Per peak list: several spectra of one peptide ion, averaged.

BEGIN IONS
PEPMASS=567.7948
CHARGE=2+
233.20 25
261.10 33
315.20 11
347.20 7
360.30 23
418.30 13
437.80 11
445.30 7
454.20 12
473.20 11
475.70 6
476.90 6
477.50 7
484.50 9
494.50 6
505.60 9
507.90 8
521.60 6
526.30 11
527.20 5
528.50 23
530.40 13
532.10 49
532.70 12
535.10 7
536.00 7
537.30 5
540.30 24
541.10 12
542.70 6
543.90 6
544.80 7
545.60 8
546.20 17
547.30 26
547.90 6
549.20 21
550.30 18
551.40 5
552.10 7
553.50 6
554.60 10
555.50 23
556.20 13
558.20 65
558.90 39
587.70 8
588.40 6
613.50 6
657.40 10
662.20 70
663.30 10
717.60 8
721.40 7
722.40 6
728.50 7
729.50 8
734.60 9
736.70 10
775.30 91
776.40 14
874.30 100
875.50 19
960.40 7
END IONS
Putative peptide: MTSLNDIVNK
Match confidence: 95%
Taxon: Schizosaccharomyces pombe; Order not shown by the fragments: M1-T2, S3-N5, N9-K10
Ions assigned: b2 233.20 | y2 261.10 | y3 360.30 | y4 473.20 | b5 547.30 | precursor-H2O^2 558.90 | y5 588.40 | b6 662.20 | b6 iso1 663.30 | b7 775.30 | b7 iso1 776.40 | b8 874.30 | a9 960.40

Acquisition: The sample is from Schizosaccharomyces pombe. The spectra were recorded with CID fragmentation. Fragment masses are of low resolution, good to about 0.5 m/z.